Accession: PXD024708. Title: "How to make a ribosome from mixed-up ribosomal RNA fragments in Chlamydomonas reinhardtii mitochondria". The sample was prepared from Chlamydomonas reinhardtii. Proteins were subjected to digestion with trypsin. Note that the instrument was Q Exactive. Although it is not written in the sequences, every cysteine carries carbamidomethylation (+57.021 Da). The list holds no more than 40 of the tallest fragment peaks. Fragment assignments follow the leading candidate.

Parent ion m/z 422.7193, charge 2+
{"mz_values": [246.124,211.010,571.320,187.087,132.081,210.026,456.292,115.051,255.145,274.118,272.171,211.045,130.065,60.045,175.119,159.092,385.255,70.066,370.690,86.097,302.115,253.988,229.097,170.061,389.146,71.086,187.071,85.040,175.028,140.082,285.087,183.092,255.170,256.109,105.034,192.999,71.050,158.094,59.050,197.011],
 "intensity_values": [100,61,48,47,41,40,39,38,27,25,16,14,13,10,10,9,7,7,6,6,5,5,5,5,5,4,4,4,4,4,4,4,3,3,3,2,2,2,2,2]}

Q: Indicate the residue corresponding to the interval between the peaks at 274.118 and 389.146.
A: The two peaks differ by 115.028; this matches aspartate (D), residue mass 115.027.

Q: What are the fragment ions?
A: a1 = 60.045, imm. P = 70.066, imm. L/I = 86.097, y1-NH3 = 158.094, imm. W = 159.092, y1 = 175.119, int DA = 187.071, a2 = 246.124, y2-NH3 = 255.145, b2-H2O = 256.109, y2 = 272.171, b2 = 274.118, int WD = 302.115, y6-NH3++ = 370.690, y3 = 385.255, b3 = 389.146, y4 = 456.292, y5 = 571.320

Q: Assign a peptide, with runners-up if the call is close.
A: SWDALPR
Confidence: firm

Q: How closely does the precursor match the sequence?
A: Theoretical m/z = 422.7192, thus error = +0.2 ppm.

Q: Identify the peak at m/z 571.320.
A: Peak at m/z 571.320, assigned y5: the last 5 residues (DALPR), charge 1+.

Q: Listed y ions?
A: y1, y2, y3, y4 and y5.

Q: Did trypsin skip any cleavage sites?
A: Count: 0.